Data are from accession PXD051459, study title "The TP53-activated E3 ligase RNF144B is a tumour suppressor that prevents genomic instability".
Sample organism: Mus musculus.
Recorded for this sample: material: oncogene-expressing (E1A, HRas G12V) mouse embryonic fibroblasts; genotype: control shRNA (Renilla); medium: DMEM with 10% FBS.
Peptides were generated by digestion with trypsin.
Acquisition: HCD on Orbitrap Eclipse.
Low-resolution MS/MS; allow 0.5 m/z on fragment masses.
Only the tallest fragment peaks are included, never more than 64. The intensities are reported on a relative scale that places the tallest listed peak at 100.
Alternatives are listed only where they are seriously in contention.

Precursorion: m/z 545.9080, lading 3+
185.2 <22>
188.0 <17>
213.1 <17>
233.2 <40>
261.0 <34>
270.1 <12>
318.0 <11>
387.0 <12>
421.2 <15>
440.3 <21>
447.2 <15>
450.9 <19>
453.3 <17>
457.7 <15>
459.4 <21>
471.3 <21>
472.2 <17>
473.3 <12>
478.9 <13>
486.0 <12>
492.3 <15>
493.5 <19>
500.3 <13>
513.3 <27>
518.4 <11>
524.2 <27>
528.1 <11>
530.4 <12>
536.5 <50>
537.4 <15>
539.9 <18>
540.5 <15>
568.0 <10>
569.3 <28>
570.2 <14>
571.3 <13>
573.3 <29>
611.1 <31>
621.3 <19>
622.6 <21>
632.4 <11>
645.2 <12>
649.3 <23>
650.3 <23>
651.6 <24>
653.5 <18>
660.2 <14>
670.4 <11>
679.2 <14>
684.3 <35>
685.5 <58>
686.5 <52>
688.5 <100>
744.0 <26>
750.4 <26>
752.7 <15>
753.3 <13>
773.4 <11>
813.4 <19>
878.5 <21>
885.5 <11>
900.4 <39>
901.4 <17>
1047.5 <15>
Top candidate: MEGPSSFSEDGSHIR 99%
Modifications: none
Calculated mass: 1634.6995 Da
Precursor error: +1.6 ppm
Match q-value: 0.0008
Order taken from the database: G11-R15
Fragment ions: 233.2 is a2, 261.0 is b2, 270.1 is y2-H2O, 318.0 is b3, 450.9 is y8++, 459.4 is y13+++, 524.2 is y9++, 568.0 is y10++, 569.3 is y5, 570.2 is y5 isotope, 611.1 is y11++, 684.3 is y6, 688.5 is y13++, 752.7 is y14++, 813.4 is y7, 900.4 is y8, 901.4 is y8 isotope, 1047.5 is y9